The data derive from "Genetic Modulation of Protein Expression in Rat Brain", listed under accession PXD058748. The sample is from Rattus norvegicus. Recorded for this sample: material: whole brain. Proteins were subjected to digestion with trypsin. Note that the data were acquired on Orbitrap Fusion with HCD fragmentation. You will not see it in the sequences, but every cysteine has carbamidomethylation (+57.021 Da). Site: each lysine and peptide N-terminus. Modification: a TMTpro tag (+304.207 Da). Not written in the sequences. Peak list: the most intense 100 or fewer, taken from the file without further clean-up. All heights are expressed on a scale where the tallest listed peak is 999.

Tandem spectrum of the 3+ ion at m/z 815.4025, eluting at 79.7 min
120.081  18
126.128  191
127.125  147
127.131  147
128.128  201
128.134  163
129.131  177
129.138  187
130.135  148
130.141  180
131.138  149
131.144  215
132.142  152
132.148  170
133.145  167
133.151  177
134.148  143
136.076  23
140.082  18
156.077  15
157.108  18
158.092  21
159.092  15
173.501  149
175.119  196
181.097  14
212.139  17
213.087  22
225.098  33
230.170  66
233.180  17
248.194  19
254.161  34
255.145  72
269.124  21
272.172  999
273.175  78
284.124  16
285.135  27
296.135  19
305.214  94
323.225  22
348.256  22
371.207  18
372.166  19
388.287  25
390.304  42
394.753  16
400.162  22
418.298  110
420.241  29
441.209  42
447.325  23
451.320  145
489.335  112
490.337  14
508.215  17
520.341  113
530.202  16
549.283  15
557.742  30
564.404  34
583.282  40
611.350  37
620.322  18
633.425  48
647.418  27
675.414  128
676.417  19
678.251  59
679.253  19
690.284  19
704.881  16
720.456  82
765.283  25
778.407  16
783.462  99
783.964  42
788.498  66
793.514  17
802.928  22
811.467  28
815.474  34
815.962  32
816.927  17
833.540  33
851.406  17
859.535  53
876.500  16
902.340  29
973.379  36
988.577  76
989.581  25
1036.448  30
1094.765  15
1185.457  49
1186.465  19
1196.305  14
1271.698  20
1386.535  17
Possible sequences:
1. LAWLAEPDAHSHFDYDPR 99%
Modifications: only the fixed ones
Molecular formula: C106[13C]7H159N27[15N]2O32
Theoretical neutral mass: 2443.1881 Da
Matched intensity: 75%
Bonds covered: 10 of 17
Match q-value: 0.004
Species: Rattus norvegicus
Observed mass: 2443.186 Da
Residues the ladder does not order: P7-A9, S11-D16
Peak labels: 120.081 -> imm(F); 126.128 -> tag reporter; 127.125 -> tag reporter; 127.131 -> tag reporter; 128.128 -> tag reporter; 128.134 -> tag reporter; 129.131 -> tag reporter; 129.138 -> tag reporter; 130.135 -> tag reporter; 130.141 -> tag reporter; 131.138 -> tag reporter; 131.144 -> tag reporter; 132.142 -> tag reporter; 132.148 -> tag reporter; 133.145 -> tag reporter; 133.151 -> tag reporter; 134.148 -> tag reporter; 136.076 -> imm(Y); 157.108 -> y1-18; 158.092 -> y1-17; 159.092 -> imm(W); 175.119 -> y1; 213.087 -> internal PD; 225.098 -> internal HS; 254.161 -> y2-18; 255.145 -> y2-17; 272.172 -> y2; 273.175 -> y2 isotope; 284.124 -> internal PDA; 285.135 -> internal HF; 296.135 -> internal AHS; 305.214 -> tag ion; 371.207 -> internal AWL; 372.166 -> internal SHF; 390.304 -> a1; 400.162 -> internal HFD; 418.298 -> b1; 489.335 -> b2; 490.337 -> b2 isotope; 508.215 -> internal PDAHS; 647.418 -> a3; 675.414 -> b3; 676.417 -> b3 isotope; 704.881 -> b10^2; 788.498 -> b4; 859.535 -> b5; 988.577 -> b6; 989.581 -> b6 isotope; 1036.448 -> y8; 1271.698 -> b9